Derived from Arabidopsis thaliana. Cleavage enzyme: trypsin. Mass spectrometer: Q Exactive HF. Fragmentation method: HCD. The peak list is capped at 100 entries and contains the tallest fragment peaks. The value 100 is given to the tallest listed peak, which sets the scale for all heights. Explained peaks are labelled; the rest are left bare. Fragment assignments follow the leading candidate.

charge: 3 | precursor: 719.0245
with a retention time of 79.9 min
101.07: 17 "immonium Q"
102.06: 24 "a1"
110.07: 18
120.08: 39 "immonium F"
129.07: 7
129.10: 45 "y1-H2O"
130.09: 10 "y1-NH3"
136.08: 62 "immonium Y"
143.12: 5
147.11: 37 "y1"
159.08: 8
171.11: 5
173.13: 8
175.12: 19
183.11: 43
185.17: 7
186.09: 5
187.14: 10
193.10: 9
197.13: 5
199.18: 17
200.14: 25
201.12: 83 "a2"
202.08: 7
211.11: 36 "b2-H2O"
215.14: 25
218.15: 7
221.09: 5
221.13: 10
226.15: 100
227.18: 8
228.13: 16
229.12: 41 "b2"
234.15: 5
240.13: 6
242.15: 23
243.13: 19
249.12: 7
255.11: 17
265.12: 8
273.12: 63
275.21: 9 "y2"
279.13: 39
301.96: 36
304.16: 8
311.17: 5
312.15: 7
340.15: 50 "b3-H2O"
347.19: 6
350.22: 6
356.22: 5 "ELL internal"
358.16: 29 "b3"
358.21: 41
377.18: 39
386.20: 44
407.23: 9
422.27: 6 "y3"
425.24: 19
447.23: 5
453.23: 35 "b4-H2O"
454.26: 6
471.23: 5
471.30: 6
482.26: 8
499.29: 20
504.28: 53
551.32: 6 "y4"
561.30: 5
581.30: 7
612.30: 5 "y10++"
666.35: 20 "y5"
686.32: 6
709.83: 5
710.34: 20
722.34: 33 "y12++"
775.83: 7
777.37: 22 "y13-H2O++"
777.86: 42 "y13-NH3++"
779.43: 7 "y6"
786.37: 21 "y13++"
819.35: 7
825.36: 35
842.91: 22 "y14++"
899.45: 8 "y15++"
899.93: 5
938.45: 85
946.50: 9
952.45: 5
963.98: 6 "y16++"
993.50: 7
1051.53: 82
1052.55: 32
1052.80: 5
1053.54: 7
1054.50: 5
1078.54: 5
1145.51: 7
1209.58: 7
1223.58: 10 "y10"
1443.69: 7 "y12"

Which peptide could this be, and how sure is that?
EVELLQGYSNNEIDEFKK
Match confidence: 0.99
Another precursor seems to contribute: ASNILLDESFEAK (2+), giving b2 159.08; y2 218.15; b3 273.12; y3 347.19; b4 386.20; b5 499.29; y5 581.30; y6 710.34; y7 825.36; y8 938.45; y9 1051.53